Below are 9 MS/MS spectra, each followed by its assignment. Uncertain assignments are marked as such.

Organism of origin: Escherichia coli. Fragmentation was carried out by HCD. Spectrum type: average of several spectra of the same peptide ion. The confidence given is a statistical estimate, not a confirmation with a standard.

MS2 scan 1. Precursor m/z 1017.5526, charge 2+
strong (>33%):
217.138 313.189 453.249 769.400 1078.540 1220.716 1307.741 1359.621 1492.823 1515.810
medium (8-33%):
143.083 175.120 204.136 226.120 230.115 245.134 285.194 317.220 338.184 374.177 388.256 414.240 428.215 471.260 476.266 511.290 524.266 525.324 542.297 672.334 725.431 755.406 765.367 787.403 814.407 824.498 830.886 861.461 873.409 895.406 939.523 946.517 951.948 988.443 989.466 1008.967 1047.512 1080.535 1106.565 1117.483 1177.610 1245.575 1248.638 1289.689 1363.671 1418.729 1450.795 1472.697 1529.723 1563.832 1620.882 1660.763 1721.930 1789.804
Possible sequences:
- (+43.01)-VAVTGAGQSPALDVTVHAIGK (confidence 0.99)
Mods: carbamylation on the N-terminus
Taxon: Escherichia coli
Fragment matches:
- 143.083: b1+
- 204.136: y2+
- 230.115: internal TGA
- 285.194: a3+
- 313.189: b3+
- 317.220: y3+
- 338.184: internal TVH
- 388.256: y4+
- 414.240: b4+
- 453.249: b5-H2O+
- 471.260: b5+
- 525.324: y5+
- 542.297: b6+
- 725.431: y7+
- 814.407: b9+
- 824.498: y8+
- 861.461: y18++
- 939.523: y9+
- 946.517: y20++
- 1078.540: b12-NH3+
- 1220.716: y12+
- 1307.741: y13+
- 1492.823: y15+
- 1563.832: y16+
- 1620.882: y17+
- 1721.930: y18+

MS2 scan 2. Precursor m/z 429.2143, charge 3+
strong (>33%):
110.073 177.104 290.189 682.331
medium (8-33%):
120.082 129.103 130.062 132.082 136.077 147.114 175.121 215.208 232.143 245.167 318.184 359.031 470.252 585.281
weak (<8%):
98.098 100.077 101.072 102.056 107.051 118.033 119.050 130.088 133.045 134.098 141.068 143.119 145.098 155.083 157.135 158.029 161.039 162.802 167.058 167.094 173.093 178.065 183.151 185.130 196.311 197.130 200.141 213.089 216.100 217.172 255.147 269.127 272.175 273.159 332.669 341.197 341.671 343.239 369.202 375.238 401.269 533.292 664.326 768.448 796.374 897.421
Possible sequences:
- (+57.02)-FIATNPDTHGR (confidence 0.99)
Mods: carbamidomethylation on the N-terminus
Taxon: Escherichia coli
Fragment matches:
- 110.073: immonium H
- 120.082: immonium F
- 145.098: internal AT-CO
- 155.083: internal AT-H2O
- 157.135: internal IA-CO
- 173.093: internal AT
- 175.121: y1+
- 177.104: a1+
- 185.130: internal IA
- 213.089: internal PD
- 216.100: internal TN
- 232.143: y2+
- 290.189: a2+
- 318.184: b2+
- 332.669: y6-H2O++
- 341.671: y6++
- 369.202: y3+
- 470.252: y4+
- 585.281: y5+
- 664.326: y6-H2O+
- 682.331: y6+
- 796.374: y7+
- 897.421: y8+

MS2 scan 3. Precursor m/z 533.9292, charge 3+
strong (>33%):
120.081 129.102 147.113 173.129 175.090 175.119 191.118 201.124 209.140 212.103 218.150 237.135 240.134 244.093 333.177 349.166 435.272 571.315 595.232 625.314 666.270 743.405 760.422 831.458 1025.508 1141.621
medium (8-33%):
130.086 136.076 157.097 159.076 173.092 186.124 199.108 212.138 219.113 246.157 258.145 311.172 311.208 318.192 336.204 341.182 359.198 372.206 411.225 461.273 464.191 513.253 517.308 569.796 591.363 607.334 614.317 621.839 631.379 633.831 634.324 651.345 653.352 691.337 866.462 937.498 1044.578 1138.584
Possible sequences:
- HVVVVGAGNTAMDCAR (confidence 0.99)
Mods: none
Taxon: Escherichia coli
Fragment matches:
- 175.119: y1+
- 209.140: a2+
- 237.135: b2+
- 246.157: y2+
- 318.192: b3-H2O+
- 336.204: b3+
- 349.166: y3+
- 435.272: b4+
- 464.191: y4+
- 591.363: b6+
- 595.232: y5+
- 666.270: y6+

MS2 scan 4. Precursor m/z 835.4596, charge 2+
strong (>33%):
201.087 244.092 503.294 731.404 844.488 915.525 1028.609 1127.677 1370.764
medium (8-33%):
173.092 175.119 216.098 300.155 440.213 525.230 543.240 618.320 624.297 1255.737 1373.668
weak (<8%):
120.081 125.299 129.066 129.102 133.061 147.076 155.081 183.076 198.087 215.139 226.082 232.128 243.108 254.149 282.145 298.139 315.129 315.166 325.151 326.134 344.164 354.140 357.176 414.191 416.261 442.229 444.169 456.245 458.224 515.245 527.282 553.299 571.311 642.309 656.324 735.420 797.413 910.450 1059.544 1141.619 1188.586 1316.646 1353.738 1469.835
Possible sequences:
- EAVN(+0.98)QVIALLDSGALR (confidence 0.60)
- EAVNQ(+0.98)VIALLDSGALR (confidence 0.40)
The doubt is over which residue is modified.
Taxon: Escherichia coli
Fragment matches (top candidate):
- 129.066: internal GA
- 173.092: a2+
- 175.119: y1+
- 183.076: b2-H2O+
- 198.087: internal SGA-H2O
- 201.087: b2+
- 216.098: internal SGA
- 244.092: internal N(+0.98)Q
- 282.145: b3-H2O+
- 300.155: b3+
- 414.191: internal AVN(+0.98)Q
- 416.261: y4+
- 442.229: internal VN(+0.98)QV
- 456.245: internal N(+0.98)QVI
- 503.294: y5+
- 515.245: a5+
- 525.230: b5-H2O+
- 543.240: b5+
- 618.320: y6+
- 624.297: b6-H2O+
- 642.309: b6+
- 731.404: y7+
- 735.420: y14++
- 844.488: y8+
- 915.525: y9+
- 1028.609: y10+
- 1127.677: y11+
- 1255.737: y12+
- 1353.738: y13-NH3+
- 1370.764: y13+
- 1469.835: y14+

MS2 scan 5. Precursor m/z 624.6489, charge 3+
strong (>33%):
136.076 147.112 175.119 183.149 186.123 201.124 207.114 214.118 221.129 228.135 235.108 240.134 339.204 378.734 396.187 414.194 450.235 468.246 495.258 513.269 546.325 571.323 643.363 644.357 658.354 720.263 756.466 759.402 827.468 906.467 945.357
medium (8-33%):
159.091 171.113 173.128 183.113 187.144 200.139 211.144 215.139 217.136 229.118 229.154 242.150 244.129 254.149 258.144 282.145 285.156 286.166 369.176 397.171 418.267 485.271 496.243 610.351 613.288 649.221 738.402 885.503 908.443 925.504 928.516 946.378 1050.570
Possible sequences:
- TFC(+31.99)AHAPGAVEPLQSAIK (confidence 0.90)
Mods: dioxidation on C3
Taxon: Escherichia coli
Fragment matches:
- 147.112: y1+
- 201.124: y4-NH3++
- 221.129: a2+
- 378.734: y7++
- 418.267: y4+
- 546.325: y5+
- 756.466: y7+
- 885.503: y8+

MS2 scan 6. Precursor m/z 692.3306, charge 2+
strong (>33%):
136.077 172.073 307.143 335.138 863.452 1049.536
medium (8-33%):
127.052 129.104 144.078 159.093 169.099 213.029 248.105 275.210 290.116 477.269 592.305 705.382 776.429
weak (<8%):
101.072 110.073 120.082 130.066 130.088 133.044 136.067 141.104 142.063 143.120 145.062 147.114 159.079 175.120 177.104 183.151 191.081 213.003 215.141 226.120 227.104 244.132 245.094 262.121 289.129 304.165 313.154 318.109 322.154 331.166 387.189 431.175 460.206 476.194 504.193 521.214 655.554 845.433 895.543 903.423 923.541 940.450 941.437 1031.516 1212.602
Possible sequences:
- (+57.02)-NYWSALDSDKK (confidence 0.99)
Mods: carbamidomethylation on the N-terminus
Taxon: Escherichia coli
Fragment matches:
- 129.104: y1-H2O+
- 130.088: y1-NH3+
- 136.077: immonium Y
- 144.078: a1+
- 147.114: y1+
- 159.079: internal SA
- 159.093: immonium W
- 172.073: b1+
- 244.132: internal DK
- 275.210: y2+
- 307.143: a2+
- 313.154: internal SDK-H2O
- 318.109: b2-NH3+
- 331.166: internal SDK
- 335.138: b2+
- 387.189: internal SALD
- 431.175: internal LDSD
- 477.269: y4+
- 504.193: b3-NH3+
- 521.214: b3+
- 592.305: y5+
- 705.382: y6+
- 776.429: y7+
- 845.433: y8-H2O+
- 863.452: y8+
- 1031.516: y9-H2O+
- 1049.536: y9+
- 1212.602: y10+

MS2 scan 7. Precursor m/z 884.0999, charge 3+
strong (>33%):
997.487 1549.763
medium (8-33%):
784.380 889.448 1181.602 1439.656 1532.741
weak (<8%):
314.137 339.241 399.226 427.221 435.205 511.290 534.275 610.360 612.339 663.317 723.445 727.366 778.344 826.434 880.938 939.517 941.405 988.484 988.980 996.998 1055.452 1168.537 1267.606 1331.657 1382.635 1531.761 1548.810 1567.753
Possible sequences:
- M(+15.99)QVGPKSEPIKGDVLNYDEVMER (confidence 0.98)
Mods: oxidation on M1
Taxon: Escherichia coli
Fragment matches:
- 314.137: internal SEP
- 339.241: internal PIK
- 427.221: internal SEPI
- 435.205: y3+
- 511.290: internal PIKGD
- 534.275: y4+
- 610.360: internal PIKGDV
- 663.317: y5+
- 778.344: y6+
- 784.380: y13++
- 880.938: y15-NH3++
- 889.448: y15++
- 941.405: y7+
- 988.484: y17-H2O++
- 988.980: y17-NH3++
- 997.487: y17++
- 1055.452: y8+
- 1168.537: y9+
- 1267.606: y10+
- 1382.635: y11+
- 1439.656: y12+
- 1567.753: y13+

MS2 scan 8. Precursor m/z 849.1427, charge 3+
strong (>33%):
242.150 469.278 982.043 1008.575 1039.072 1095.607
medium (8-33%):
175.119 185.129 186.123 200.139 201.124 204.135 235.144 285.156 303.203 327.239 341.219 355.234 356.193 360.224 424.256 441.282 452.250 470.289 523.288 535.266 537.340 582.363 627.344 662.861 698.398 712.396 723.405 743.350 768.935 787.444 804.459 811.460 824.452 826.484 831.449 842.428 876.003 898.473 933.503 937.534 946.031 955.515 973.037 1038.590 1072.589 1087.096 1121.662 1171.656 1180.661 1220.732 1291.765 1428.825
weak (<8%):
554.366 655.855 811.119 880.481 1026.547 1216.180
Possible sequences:
- IAGINIPDHK(+58.01)HAVIALTSIYGVGK (confidence 0.99)
Mods: carboxymethylation on K10
Taxon: Escherichia coli
Fragment matches:
- 185.129: b2+
- 186.123: y2-H2O+
- 201.124: internal SI
- 204.135: y2+
- 242.150: b3+
- 285.156: internal GIN
- 303.203: y3+
- 327.239: a4+
- 341.219: internal INI
- 355.234: b4+
- 356.193: internal AGIN
- 360.224: y4+
- 441.282: a5+
- 452.250: b5-NH3+
- 469.278: b5+
- 470.289: b5+ iso1
- 523.288: y5+
- 554.366: a6+
- 582.363: b6+
- 723.405: y7+
- 811.460: y23+++
- 824.452: y8+
- 937.534: y9+
- 1008.575: y10+
- 1039.072: y19++
- 1087.096: y20-H2O++
- 1121.662: y11+
- 1171.656: b22++
- 1220.732: y12+
- 1291.765: y13+
- 1428.825: y14+

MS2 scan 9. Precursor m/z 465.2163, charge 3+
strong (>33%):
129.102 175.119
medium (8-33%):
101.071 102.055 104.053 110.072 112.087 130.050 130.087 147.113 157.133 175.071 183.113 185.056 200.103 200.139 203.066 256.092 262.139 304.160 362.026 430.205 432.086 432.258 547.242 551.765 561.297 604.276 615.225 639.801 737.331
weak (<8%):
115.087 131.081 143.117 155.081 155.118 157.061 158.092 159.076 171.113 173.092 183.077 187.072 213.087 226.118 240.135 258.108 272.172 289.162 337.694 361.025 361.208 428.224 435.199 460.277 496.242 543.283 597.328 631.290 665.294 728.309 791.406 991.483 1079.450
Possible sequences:
- DSAQ(+0.98)EAGHHVVDK (confidence 0.99)
Mods: deamidation on Q4
Taxon: Escherichia coli
Fragment matches:
- 102.055: immonium E
- 110.072: immonium H
- 129.102: y1-H2O+
- 130.087: y1-NH3+
- 147.113: y1+
- 175.071: a2+
- 185.056: b2-H2O+
- 203.066: b2+
- 256.092: b3-H2O+
- 258.108: internal EAG
- 262.139: y2+
- 361.208: y3+
- 460.277: y4+
- 496.242: y9++
- 551.765: y10-H2O++
- 597.328: y5+
- 631.290: y12-NH3++
- 639.801: y12++
- 791.406: y7+
- 991.483: y9+